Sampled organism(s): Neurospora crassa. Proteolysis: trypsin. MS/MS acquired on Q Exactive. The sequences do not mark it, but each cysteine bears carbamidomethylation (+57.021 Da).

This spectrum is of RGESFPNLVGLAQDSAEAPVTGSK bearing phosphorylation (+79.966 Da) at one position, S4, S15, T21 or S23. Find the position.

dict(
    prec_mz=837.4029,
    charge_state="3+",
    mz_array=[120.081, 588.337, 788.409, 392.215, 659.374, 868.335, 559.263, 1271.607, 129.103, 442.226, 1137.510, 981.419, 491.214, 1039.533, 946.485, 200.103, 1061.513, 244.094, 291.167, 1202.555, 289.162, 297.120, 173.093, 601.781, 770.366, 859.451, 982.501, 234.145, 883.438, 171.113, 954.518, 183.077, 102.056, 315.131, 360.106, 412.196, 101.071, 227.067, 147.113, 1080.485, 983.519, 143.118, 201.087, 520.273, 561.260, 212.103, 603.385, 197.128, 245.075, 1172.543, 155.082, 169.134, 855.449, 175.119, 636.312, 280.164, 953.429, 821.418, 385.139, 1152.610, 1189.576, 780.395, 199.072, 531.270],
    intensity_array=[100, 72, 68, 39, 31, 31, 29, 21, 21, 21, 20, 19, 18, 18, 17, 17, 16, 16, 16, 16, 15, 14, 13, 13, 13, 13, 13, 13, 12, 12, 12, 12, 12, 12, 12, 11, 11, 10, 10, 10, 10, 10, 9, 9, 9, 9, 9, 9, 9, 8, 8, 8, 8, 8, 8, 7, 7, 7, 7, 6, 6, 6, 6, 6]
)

b7 at 868.335, b8 at 981.419 and b10 at 1137.510 will fit S4 but will not fit S15. The assignment to S4 agrees with y4 at 392.215, y6 at 588.337 and y8 at 788.409, while the assignment to T21 does not. For y4 at 392.215, y6 at 588.337 and y8 at 788.409, S4 gives a match and placement on S23 gives none. The site is S4, that is, RGES[Phospho]FPNLVGLAQDSAEAPVTGSK.

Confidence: 99%
Fragment ions: y1 = 147.113; y2 = 234.145; y3 = 291.167; y4 = 392.215; y6 = 588.337; y7 = 659.374; y8 = 788.409; y9 = 859.451; y10 = 946.485; y11 = 1061.513; y12 = 1189.576; b7 = 868.335; b8 = 981.419; b8++ = 491.214; b9 = 1080.485; b10 = 1137.510; y1-H2O = 129.103; y12-NH3 = 1172.543; b4-H3PO4 = 412.196; b5-H3PO4 = 559.263; b7-H3PO4 = 770.366; b8-H3PO4 = 883.438; b8-H3PO4++ = 442.226; b10-H3PO4 = 1039.533; b10-H3PO4++ = 520.273; b11-H3PO4 = 1152.610; b18-NH3++ = 953.429; GL-CO internal = 143.118; PV-CO internal = 169.134; GL internal = 171.113; AE-CO internal = 173.093; AE-H2O internal = 183.077; PV internal = 197.128; AQ internal = 200.103; AE internal = 201.087; PN internal = 212.103; QD internal = 244.094; AQD internal = 315.131; Q immonium = 101.071; E immonium = 102.056; F immonium = 120.081